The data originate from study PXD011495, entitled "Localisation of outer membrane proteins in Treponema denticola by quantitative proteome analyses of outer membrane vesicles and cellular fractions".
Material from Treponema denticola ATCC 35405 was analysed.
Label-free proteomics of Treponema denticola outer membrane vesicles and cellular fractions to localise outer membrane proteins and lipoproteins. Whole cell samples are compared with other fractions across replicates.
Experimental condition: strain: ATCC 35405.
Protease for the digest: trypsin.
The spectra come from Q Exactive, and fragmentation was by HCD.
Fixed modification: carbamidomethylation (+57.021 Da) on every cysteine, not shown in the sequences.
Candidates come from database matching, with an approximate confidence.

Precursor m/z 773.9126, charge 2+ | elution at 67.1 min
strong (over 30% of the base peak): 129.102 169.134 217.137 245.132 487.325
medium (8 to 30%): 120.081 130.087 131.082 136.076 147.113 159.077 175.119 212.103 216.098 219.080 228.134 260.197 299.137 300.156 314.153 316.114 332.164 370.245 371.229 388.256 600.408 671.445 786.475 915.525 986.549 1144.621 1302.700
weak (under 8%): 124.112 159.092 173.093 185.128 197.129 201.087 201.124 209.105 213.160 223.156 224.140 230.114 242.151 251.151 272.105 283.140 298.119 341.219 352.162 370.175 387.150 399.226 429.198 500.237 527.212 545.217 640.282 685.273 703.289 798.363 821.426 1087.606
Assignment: LMSAGTAEDAIVQIK
P(correct): 99%
Lower-ranked matches: none
Elemental formula: C66H115N17O23S | Calculated monoisotopic mass: 1545.8072 Da | Precursor mass error: +2.2 ppm | Intensity explained: 64% | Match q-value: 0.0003 | Protein match: AAA-ATPase-like domain-containing protein (TDE_0406, Q73QN7) | Residues: 488-502 | Measured neutral mass: 1545.811 Da | Stretches of unproven order: L1-M2, A7-E8
What each peak is: 129.102 -> y1-H2O, 130.087 -> y1-NH3, 131.082 -> SA-CO internal, 147.113 -> y1, 159.077 -> SA internal, 173.093 -> TA internal, 185.128 -> AI internal, 201.087 -> AE internal, 212.103 -> AGT-H2O internal, 213.160 -> IV internal, 216.098 -> SAG internal, 217.137 -> a2, 219.080 -> MS internal, 228.134 -> VQ internal, 230.114 -> AGT internal, 242.151 -> QI internal, 245.132 -> b2, 260.197 -> y2, 300.156 -> DAI internal, 314.153 -> b3-H2O, 316.114 -> AED internal, 332.164 -> b3, 341.219 -> IVQ internal, 370.245 -> y3-H2O, 371.229 -> y3-NH3, 387.150 -> AEDA internal, 388.256 -> y3, 399.226 -> DAIV internal, 429.198 -> EDAI internal, 487.325 -> y4, 600.408 -> y5, 671.445 -> y6, 786.475 -> y7, 986.549 -> y9, 1087.606 -> y10, 1144.621 -> y11, 1302.700 -> y13